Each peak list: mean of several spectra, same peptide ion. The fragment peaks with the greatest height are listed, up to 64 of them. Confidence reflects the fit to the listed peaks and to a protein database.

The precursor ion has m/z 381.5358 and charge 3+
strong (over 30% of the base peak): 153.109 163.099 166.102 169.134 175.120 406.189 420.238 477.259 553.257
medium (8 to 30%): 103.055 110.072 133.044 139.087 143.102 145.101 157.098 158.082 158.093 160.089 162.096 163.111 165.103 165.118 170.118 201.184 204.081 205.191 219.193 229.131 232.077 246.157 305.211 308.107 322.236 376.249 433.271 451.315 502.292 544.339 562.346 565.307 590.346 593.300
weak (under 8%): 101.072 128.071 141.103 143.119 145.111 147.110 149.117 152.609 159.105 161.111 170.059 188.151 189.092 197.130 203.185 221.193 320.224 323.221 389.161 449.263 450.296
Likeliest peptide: [iTRAQ8plex]-DGLFC[Carbamidomethyl]AR, probability 0.99
PTMs: an iTRAQ 8-plex tag on the N-terminus and carbamidomethylation on C5 | Molecular formula: C42[13C]7H79N14[15N]O14S | Backbone bonds with an ion: 6 of 6 | Order not shown by the fragments: none
Assignments:
- Imm-C(cam), 133.044
- y1-NH3, 158.093
- y1, 175.120
- y2-NH3, 229.131
- y2, 246.157
- whole tag, 305.211
- y3-NH3, 389.161
- y3, 406.189
- b1, 420.238
- a2, 449.263
- b2, 477.259
- y4, 553.257
- a3, 562.346
- b3, 590.346

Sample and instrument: Species sampled: Escherichia coli. Precursors were fragmented using HCD.